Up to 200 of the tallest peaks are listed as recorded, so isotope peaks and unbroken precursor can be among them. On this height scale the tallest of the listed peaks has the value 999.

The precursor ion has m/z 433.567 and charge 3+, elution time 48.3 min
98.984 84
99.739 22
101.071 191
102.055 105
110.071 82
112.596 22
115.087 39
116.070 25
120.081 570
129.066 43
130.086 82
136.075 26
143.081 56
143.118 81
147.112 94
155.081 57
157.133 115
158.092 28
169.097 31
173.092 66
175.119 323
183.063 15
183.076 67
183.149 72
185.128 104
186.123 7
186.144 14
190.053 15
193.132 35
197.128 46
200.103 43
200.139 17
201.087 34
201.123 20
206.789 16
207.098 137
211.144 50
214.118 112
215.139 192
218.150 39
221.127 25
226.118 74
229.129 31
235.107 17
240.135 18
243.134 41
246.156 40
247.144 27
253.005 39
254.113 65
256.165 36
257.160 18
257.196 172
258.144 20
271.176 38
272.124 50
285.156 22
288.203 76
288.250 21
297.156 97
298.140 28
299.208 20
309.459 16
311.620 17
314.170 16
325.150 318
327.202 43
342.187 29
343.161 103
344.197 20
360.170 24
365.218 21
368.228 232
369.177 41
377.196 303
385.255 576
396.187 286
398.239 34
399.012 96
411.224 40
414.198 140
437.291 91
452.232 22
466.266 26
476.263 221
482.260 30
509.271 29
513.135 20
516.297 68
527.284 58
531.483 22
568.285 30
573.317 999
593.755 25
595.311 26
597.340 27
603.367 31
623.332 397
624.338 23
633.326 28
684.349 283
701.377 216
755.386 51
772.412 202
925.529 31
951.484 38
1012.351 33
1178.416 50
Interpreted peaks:
101.071  Q immonium
102.055  a1
115.087  internal AA-CO
143.081  internal AA
157.133  internal AL-CO
158.092  y1-NH3
173.092  a2
175.119  y1
183.076  b2-H2O
183.149  internal PL-CO
185.128  internal AL
193.132  y3^2+
200.103  internal AQ
201.087  b2
211.144  internal PL
214.118  internal AAA
254.113  b3-H2O
256.165  internal AAL
271.176  y2-NH3
272.124  b3
285.156  internal AAAA
288.203  y2
325.150  b4-H2O
327.202  internal AAAL
342.187  internal MPL
343.161  b4
368.228  y3-NH3
385.255  y3
396.187  b5-H2O
414.198  b5
509.271  b6-H2O
516.297  y4
527.284  b6
573.317  y5
684.349  y6-NH3
701.377  y6
755.386  y7-NH3
772.412  y7
First choice: EAAAALAQGMPLR (0.99)
Molecular formula: C55H95N17O17S
Share of listed intensity explained: 56%
Cleavages seen: 11 of 12
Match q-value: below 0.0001
Residues whose order the peaks leave open: E1-A2

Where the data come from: The sample was sourced from Schistosoma mansoni. Conditions of this sample: material: esophageal fragment of adult worm; time: adult, 45 days after mouse infection. The proteins underwent trypsin digestion. MS used: Q Exactive HF.